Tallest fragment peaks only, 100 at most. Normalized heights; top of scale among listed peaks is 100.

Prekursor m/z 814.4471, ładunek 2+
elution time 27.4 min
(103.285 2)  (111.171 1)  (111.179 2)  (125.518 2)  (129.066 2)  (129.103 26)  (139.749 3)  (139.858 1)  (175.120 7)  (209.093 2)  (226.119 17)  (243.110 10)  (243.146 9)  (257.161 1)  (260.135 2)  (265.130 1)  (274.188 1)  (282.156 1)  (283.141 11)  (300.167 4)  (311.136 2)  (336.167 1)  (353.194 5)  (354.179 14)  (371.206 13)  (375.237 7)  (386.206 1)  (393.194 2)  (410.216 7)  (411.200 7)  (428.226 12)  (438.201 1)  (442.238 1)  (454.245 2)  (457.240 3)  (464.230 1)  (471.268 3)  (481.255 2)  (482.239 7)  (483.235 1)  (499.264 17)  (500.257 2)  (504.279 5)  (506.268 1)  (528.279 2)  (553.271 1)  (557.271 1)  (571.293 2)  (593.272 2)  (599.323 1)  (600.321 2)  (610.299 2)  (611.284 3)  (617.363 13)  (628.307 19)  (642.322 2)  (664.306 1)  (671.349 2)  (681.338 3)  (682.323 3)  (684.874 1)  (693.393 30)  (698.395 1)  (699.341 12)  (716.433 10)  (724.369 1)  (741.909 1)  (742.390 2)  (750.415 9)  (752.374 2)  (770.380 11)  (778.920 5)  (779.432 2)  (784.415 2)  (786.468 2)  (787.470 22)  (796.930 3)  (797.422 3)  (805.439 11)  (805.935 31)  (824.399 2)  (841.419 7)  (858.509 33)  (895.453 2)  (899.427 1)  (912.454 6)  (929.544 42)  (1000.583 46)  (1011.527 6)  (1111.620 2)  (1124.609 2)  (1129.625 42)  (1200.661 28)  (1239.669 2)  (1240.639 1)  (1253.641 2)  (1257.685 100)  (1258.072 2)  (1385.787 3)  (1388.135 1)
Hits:
1) AGNKGAEAAAAVLETVR	99%
Mods: none | Molecular formula: C68H118N22O24 | Precursor mass error: +6.6 ppm | Share of listed intensity explained: 84% | Cleavages seen: 16 of 16 | Source protein: 6,7-dimethyl-8-ribityllumazine synthase (ribH, P61940) | Neutral mass: 1626.880 Da
Assigned peaks: 175.120 y1; 274.188 y2; 375.237 y3; 504.279 y4; 617.363 y5; 716.433 y6; 787.470 y7; 858.509 y8; 929.544 y9; 1000.583 y10; 1129.625 y11; 1200.661 y12; 1257.685 y13; 1385.787 y14; 693.393 y14^2; 750.415 y15^2; 778.920 y16^2; 129.066 b2; 243.110 b3; 371.206 b4; 428.226 b5; 499.264 b6; 628.307 b7; 699.341 b8; 770.380 b9; 841.419 b10; 912.454 b11; 1011.527 b12; 506.268 b12^2; 1124.609 b13; 1253.641 b14; 257.161 y2-NH3; 1111.620 y11-H2O; 1239.669 y13-H2O; 684.874 y14-NH3^2; 741.909 y15-NH3^2; 353.194 b4-H2O; 354.179 b4-NH3; 410.216 b5-H2O; 411.200 b5-NH3; 481.255 b6-H2O; 482.239 b6-NH3; 610.299 b7-H2O; 611.284 b7-NH3; 681.338 b8-H2O; 682.323 b8-NH3; 752.374 b9-H2O; 824.399 b10-NH3; 471.268 a6; 671.349 a8; 742.390 a9; 805.439 precursor-H2O^2; 805.935 precursor-NH3^2; 243.146 int NK; 300.167 int GNK; 386.206 int KGAE

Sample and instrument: Organisms in this study: Nitratidesulfovibrio vulgaris str. Hildenborough and Methanococcus maripaludis S2. Sample details: material: whole cells; medium: CCMA medium, anaerobic, 37 °C; time: stationary phase. Enzyme used for proteolysis: trypsin. Spectra from Orbitrap Exploris 480, fragmentation method HCD.